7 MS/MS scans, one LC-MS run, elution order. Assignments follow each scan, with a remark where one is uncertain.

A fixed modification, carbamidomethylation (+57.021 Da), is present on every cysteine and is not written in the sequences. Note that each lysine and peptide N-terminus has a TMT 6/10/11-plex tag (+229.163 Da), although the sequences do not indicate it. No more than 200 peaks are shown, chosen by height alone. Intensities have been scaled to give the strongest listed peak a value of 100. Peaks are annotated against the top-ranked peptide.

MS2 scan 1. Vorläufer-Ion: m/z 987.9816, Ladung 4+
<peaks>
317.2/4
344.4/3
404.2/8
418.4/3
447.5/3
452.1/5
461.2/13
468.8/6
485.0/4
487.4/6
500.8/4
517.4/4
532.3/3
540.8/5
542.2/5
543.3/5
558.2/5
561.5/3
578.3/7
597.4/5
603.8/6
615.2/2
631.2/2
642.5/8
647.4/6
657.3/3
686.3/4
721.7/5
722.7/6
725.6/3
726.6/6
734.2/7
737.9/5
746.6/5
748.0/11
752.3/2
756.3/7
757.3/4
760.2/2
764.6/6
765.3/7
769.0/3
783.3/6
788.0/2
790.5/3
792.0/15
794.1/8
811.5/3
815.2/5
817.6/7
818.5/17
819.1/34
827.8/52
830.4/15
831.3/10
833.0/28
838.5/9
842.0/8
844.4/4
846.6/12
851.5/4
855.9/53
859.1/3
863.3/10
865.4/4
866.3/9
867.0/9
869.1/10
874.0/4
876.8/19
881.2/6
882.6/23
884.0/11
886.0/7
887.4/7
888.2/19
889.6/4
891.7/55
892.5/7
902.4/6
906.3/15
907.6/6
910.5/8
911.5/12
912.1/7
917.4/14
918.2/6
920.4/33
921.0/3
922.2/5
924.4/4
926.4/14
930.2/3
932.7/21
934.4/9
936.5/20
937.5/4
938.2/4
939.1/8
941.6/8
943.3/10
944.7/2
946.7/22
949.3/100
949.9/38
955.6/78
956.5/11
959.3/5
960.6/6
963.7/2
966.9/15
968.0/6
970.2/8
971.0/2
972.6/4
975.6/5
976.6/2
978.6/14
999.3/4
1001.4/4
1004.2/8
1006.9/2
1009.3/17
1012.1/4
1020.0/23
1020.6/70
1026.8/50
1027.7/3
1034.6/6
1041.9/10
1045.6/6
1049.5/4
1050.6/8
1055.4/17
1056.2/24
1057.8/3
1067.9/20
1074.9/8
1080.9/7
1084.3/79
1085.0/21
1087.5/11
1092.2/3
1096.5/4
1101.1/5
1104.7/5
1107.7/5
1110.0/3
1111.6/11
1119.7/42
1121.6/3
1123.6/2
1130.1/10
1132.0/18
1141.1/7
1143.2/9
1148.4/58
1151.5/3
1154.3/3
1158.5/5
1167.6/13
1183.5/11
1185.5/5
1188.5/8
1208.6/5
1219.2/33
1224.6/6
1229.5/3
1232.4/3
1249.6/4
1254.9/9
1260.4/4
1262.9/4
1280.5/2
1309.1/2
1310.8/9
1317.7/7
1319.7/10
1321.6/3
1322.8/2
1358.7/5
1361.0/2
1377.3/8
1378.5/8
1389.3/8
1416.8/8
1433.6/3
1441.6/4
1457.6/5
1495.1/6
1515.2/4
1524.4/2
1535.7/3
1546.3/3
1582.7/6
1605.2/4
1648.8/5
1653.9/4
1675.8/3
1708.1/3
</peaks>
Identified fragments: nothing assigned
Possible sequences: unknown

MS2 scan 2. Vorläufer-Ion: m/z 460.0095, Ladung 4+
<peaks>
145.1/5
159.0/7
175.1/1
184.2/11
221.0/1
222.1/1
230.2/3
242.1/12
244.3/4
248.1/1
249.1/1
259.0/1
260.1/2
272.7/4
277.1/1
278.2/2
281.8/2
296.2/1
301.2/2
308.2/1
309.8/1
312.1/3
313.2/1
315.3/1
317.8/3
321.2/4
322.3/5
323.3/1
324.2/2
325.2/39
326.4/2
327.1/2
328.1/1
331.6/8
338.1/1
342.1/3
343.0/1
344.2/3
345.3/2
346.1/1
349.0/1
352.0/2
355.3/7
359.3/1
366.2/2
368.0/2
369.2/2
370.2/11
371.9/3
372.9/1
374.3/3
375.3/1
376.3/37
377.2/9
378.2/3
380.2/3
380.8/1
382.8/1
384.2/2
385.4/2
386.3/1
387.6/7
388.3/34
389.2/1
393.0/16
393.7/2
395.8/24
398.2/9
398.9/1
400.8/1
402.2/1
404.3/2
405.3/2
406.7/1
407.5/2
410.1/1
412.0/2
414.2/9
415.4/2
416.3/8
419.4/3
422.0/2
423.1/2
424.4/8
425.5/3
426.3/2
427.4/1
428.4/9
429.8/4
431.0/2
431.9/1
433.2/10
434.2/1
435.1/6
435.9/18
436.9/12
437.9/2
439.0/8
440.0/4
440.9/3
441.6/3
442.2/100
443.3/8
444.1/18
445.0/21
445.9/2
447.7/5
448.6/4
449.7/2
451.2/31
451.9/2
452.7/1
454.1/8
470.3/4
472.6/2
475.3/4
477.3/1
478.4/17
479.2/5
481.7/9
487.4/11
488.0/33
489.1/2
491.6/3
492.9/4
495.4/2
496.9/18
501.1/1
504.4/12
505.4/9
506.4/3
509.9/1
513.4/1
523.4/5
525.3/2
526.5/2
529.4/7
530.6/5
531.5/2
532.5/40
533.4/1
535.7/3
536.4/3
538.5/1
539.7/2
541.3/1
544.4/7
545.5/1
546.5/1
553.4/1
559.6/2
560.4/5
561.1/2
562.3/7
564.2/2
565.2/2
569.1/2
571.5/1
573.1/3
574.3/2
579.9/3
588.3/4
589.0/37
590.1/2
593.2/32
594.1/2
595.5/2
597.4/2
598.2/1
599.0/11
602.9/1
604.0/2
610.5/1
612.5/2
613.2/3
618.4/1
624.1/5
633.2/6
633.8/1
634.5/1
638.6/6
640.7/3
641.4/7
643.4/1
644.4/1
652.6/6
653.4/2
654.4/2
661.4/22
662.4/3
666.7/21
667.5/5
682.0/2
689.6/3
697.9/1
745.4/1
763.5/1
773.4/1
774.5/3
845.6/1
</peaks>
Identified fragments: 532.5 = b7(2+) | 589.0 = y7(2+) or b8(2+) | 376.3 = y1 | 488.0 = b10(3+) | 395.8 = b5(2+) | 661.4 = y3 or b4 | 445.0 = y8(3+) or b9(3+) | 666.7 = b9(2+) or y8(2+) | 393.0 = y7(3+) | 487.4 = y2-H2O or b3-H2O | 377.2 = y1 iso1 | 774.5 = y4
Possible sequences:
1) AM[+15.9949]GREICLREK [speculative, 30%]

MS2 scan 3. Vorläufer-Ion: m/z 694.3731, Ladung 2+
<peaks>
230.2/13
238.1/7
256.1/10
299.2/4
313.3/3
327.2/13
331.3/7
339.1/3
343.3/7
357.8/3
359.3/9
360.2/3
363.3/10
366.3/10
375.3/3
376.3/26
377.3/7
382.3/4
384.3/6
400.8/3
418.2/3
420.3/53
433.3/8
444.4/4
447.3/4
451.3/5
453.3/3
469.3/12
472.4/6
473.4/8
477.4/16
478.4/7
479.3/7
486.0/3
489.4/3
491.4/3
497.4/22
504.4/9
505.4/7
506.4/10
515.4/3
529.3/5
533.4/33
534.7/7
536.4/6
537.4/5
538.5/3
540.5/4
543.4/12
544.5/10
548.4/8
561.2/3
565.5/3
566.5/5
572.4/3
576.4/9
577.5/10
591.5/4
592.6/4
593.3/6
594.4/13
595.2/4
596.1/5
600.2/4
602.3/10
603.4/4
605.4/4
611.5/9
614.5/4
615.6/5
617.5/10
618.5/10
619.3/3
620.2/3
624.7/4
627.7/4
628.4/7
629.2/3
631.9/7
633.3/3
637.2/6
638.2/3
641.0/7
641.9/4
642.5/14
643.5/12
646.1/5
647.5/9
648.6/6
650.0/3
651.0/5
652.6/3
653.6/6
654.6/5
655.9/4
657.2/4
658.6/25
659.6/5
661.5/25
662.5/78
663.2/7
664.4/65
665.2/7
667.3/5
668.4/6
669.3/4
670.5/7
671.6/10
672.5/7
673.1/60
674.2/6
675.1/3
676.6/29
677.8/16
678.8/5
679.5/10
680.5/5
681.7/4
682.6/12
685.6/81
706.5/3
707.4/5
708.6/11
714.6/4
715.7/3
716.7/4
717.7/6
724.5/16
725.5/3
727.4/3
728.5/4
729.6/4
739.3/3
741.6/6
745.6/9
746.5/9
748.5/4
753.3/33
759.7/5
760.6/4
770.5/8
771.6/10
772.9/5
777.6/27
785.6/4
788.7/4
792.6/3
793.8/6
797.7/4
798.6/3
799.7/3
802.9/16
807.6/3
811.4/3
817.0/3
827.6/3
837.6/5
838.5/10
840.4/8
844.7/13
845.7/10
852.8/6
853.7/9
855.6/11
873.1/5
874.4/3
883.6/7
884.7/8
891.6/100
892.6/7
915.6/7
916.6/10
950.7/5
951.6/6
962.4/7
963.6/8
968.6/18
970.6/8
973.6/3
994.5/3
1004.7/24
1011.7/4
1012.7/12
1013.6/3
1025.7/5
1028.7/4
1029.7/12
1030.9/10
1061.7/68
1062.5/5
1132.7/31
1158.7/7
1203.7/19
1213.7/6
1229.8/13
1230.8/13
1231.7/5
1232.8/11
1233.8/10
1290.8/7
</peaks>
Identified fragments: nothing assigned
Possible sequences: none found

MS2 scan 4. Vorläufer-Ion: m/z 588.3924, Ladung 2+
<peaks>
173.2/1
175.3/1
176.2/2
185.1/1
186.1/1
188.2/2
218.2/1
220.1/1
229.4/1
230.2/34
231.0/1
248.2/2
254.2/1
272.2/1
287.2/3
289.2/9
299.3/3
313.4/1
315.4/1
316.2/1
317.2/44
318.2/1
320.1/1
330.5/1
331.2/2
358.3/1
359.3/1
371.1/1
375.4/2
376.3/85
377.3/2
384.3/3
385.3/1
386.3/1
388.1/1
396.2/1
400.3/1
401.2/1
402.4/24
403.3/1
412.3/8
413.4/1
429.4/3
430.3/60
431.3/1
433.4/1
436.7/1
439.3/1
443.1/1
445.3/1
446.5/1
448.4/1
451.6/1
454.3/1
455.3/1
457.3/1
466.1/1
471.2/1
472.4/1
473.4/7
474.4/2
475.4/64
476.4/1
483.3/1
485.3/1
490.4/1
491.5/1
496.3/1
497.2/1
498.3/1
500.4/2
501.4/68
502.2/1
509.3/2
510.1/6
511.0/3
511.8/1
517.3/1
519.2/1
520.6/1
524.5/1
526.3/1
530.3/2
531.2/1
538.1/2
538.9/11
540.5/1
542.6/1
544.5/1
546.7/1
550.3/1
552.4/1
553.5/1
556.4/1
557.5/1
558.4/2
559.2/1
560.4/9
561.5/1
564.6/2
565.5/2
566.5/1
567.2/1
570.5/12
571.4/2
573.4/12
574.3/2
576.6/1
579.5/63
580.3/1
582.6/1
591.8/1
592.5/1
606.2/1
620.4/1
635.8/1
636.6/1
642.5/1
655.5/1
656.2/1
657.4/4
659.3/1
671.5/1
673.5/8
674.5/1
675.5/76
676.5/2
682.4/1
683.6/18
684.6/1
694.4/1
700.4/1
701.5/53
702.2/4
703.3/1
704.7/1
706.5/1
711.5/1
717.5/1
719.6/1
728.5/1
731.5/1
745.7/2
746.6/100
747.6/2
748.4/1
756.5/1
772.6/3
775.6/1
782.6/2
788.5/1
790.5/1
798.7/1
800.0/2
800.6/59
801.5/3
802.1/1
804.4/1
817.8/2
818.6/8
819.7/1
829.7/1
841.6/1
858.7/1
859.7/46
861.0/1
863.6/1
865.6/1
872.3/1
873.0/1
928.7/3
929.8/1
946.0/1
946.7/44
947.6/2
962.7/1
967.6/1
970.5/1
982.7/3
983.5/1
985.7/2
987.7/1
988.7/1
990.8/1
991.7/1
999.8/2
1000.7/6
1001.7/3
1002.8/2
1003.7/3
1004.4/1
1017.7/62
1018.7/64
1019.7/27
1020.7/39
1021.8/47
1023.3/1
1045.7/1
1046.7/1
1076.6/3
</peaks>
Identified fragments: 746.6 = y5 | 376.3 = y1 | 675.5 = y4 | 501.4 = b3 | 475.4 = y2 | 579.5 = p-H2O(2+) | 430.3 = b2 | 800.6 = b6 | 701.5 = b5 | 859.7 = y6 | 317.2 = b1 | 402.4 = a2 | 683.6 = b5-H2O | 570.5 = y3-H2O or b4-H2O | 289.2 = a1 | 560.4 = a4 | 673.5 = a5 | 412.3 = b2-H2O | 473.4 = a3 | 657.4 = y4-H2O | 801.5 = b6 iso1 | 772.6 = a6 | 747.6 = y5 iso1 | 676.5 = y4 iso1 | 377.3 = y1 iso1 | 502.2 = b3 iso1 | 431.3 = b2 iso1 | 476.4 = y2 iso1 | 413.4 = b2-H2O iso1 | 684.6 = b5-H2O iso1
Possible sequences:
1) SIASLVK [fair, 75%]

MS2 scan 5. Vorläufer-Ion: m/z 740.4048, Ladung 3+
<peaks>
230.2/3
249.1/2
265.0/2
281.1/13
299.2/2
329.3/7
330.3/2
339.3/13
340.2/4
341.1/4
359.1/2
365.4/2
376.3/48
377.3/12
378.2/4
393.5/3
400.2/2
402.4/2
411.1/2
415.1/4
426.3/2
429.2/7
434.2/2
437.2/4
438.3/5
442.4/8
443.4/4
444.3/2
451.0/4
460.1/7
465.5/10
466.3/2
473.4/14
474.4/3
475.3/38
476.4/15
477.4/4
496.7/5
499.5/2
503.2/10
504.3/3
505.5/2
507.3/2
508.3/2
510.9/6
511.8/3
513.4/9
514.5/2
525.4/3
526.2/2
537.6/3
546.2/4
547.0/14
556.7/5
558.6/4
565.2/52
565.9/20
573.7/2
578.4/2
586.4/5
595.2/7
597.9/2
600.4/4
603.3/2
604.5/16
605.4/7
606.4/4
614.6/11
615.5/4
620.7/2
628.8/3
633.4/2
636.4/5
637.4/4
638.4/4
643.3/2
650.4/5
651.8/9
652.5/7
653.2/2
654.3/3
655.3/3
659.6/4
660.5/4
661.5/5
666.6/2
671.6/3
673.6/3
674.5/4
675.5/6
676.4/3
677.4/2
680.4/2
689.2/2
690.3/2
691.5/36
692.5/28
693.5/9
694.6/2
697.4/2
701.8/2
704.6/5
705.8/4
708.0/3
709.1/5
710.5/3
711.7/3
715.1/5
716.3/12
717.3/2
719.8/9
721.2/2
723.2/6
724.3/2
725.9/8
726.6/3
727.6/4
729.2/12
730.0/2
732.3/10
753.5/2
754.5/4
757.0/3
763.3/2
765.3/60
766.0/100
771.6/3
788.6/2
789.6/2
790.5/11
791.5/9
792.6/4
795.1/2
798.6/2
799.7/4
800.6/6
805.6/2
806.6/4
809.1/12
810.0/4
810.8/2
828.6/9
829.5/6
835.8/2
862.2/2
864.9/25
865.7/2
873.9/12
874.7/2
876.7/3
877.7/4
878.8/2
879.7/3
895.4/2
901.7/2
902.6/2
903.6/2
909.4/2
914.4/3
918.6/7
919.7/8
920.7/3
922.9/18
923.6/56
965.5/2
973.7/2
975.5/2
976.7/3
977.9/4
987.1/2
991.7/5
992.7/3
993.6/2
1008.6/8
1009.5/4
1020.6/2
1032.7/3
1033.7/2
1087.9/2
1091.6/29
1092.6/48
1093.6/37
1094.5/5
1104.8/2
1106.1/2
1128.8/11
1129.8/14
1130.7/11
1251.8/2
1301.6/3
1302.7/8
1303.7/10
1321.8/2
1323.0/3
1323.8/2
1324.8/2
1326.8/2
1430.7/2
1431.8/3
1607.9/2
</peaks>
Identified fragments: 765.3 = b13(2+) | 565.2 = y8(2+) | 376.3 = y1 | 475.3 = y2 | 691.5 = y4 | 1091.6 = b9 | 922.9 = b16(2+) | 604.5 = y3 | 476.4 = y2 iso1 | 377.3 = y1 iso1 | 790.5 = y5 | 1128.8 = y8 | 651.8 = b11(2+) | 442.4 = b2 | 918.6 = y6 | 605.4 = y3 iso1 | 329.3 = b1 | 674.5 = y4-NH3 | 1301.6 = b11 | 499.5 = b3 | 1020.6 = b8
Possible sequences:
1) VIGCSGCGAPIQVSEVK [firm, 98%]

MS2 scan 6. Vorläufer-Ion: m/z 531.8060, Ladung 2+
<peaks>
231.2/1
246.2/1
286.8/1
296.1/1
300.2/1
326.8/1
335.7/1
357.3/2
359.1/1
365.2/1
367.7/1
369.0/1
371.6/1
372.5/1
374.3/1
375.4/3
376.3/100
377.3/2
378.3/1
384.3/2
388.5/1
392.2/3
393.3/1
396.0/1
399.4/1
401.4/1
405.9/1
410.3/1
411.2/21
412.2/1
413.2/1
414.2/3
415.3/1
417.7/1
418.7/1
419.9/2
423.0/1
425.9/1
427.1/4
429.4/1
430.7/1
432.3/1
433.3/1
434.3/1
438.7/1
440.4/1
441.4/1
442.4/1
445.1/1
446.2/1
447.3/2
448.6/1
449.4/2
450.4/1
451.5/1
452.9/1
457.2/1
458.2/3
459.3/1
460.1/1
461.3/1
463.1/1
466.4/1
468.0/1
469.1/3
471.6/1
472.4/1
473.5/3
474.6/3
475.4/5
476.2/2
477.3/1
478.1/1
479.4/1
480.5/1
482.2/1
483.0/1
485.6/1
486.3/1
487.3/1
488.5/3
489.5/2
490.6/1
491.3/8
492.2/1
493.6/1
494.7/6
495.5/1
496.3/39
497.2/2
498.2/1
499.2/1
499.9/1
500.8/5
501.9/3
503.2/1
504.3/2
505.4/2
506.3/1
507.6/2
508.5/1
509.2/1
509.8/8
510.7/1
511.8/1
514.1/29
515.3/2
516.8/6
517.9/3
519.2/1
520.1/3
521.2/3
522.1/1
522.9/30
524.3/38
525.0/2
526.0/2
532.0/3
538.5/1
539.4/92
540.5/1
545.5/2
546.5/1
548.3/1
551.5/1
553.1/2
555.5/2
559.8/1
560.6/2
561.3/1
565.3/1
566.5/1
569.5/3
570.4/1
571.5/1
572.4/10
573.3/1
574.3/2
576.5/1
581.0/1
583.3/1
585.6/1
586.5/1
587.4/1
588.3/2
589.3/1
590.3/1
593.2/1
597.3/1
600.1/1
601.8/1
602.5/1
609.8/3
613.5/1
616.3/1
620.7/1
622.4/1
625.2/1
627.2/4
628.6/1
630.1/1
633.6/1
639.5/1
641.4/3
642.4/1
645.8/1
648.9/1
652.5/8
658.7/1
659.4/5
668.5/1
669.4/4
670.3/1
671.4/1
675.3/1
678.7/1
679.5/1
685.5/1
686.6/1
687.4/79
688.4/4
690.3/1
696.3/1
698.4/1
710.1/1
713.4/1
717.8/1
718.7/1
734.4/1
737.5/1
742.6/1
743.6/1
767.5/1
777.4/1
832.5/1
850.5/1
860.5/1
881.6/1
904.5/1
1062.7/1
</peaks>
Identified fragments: nothing assigned
Possible sequences: unknown

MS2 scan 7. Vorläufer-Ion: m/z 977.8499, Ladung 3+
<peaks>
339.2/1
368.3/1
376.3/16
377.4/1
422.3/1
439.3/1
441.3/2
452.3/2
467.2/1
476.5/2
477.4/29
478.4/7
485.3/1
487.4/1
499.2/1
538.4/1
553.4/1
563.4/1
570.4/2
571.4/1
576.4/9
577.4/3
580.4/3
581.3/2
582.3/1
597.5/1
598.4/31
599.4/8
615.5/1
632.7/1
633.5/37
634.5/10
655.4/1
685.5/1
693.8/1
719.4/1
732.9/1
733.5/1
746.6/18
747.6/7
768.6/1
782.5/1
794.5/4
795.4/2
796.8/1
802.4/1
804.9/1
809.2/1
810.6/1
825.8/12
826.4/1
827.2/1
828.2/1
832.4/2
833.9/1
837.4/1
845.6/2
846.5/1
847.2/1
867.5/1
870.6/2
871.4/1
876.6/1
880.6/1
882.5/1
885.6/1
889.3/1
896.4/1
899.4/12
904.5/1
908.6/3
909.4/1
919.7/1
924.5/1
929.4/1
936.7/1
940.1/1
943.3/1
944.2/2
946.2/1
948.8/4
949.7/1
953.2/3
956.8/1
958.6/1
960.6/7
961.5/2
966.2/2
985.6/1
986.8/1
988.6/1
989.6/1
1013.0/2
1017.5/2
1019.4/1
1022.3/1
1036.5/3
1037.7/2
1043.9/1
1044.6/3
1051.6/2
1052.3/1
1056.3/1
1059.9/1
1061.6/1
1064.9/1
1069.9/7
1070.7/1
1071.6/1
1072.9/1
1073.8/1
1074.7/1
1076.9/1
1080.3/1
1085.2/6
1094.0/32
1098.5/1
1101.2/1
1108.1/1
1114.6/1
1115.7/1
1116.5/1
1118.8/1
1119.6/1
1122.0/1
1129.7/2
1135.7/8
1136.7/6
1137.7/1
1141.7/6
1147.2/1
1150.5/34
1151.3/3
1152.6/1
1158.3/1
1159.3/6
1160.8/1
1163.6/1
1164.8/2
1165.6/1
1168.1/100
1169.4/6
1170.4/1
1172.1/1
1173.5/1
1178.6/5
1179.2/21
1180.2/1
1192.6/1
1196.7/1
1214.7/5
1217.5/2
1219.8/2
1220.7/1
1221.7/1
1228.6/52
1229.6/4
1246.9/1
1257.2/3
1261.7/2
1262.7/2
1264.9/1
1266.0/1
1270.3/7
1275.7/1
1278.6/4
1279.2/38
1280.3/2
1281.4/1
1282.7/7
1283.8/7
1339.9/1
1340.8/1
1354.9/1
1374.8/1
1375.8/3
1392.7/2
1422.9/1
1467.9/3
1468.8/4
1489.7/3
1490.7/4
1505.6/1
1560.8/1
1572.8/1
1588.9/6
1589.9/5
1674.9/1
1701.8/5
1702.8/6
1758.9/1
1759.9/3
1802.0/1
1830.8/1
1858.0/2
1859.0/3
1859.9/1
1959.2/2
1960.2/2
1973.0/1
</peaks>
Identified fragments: nothing assigned
Possible sequences: unidentified

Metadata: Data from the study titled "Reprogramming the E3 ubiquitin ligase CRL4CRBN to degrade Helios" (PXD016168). The sample derives from Homo sapiens. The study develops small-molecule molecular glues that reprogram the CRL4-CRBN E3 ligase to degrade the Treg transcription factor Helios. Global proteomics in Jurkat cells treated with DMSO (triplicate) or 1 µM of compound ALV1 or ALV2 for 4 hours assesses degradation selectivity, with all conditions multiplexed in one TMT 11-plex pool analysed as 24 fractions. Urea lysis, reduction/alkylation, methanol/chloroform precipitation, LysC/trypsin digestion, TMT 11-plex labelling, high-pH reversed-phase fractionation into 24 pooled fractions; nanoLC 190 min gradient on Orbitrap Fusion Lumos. Experimental condition: run type: fraction series; strain: Jurkat; material: cells; health: T-cell acute lymphoblastic leukemia cell line; time: 4 hours; tmt channels: vehicle (DMSO) x3, ALV1 1 µM, ALV2 1 µM; fraction: 19. Cleavage enzyme: trypsin. The measurements used Orbitrap Fusion Lumos as the mass spectrometer and CID for fragmentation. MS2 resolution: low (0.5 m/z tolerance).